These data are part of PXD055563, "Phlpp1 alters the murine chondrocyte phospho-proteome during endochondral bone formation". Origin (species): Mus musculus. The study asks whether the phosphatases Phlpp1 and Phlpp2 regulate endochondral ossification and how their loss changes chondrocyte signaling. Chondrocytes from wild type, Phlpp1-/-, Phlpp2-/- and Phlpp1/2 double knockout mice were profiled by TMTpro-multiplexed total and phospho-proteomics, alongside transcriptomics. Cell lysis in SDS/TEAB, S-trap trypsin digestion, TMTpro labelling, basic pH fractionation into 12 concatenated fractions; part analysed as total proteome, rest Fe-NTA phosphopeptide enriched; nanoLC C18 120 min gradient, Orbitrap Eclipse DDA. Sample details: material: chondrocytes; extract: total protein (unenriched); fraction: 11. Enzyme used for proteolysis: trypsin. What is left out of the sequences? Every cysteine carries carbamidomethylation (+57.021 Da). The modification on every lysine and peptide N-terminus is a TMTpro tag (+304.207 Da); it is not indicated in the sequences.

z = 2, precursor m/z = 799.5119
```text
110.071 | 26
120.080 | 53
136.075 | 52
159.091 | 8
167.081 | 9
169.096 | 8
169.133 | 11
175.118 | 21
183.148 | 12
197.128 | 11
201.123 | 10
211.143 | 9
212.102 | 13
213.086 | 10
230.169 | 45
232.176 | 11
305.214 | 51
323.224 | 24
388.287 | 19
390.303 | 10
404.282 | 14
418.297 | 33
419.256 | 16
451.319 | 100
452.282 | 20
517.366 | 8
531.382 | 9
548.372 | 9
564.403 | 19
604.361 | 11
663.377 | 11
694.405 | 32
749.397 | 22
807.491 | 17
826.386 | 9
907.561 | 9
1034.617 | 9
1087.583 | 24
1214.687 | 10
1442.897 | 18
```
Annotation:
y1	451.319
y2	564.403
b1	452.282
b3	694.405
b4	807.491
b6	1034.617
immonium F	120.080
tag ion	305.214
Plausible peptides:
#1 FLELVQLK [likely, 80%]
#2 LFLENLIK [long shot, 15%]